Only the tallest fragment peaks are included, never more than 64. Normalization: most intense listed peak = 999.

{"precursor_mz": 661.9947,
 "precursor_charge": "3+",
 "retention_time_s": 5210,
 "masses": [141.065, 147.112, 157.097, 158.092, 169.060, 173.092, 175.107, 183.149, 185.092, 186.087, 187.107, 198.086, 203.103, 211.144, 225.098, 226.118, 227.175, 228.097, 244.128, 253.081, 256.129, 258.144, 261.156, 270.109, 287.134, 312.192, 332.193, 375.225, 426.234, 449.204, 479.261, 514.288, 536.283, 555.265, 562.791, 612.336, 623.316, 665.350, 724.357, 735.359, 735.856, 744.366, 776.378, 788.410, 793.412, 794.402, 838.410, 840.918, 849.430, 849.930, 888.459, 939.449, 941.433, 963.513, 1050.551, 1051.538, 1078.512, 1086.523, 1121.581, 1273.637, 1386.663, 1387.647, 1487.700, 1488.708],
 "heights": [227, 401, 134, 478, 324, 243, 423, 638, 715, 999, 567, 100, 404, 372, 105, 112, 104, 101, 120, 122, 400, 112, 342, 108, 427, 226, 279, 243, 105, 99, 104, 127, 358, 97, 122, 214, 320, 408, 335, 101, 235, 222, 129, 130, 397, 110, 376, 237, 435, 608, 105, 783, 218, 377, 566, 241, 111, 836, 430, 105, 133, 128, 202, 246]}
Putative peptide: NATPITNK(+58.01)FTNTSGFANK
Match probability: 0.75
Other possibilities: anything else, probability 0.25
Measured neutral mass: 1982.962 Da
Fragment matches: y1 147.11, y2 261.16, y3 332.19, y4 479.26, y5 536.28, y6 623.32, y7 724.36, y8 838.41, y9 939.45, y10 1086.52, y12 1386.66, y13 1487.70, y13^2 744.37, y15^2 849.43, b2 186.09, b3 287.13, y2-NH3 244.13, y13-H2O^2 735.36, y13-NH3^2 735.86, y15-NH3^2 840.92, b2-NH3 169.06, b3-NH3 270.11, b14-NH3 1488.71, a2 158.09, AT internal 173.09, PI-CO internal 183.15, PI internal 211.14, TPI internal 312.19, PITN internal 426.23, PITNK(+58.01) internal 612.34, y15^2+i 849.93

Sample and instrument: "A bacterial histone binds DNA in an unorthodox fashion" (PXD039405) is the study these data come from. Sample conditions: organism: Bdellovibrio bacteriovorus; material: cells; extract: whole cell extract; method: Q Exactive, HCD, 120 min gradient. The peptides result from digestion with trypsin. Ions fragmented via HCD.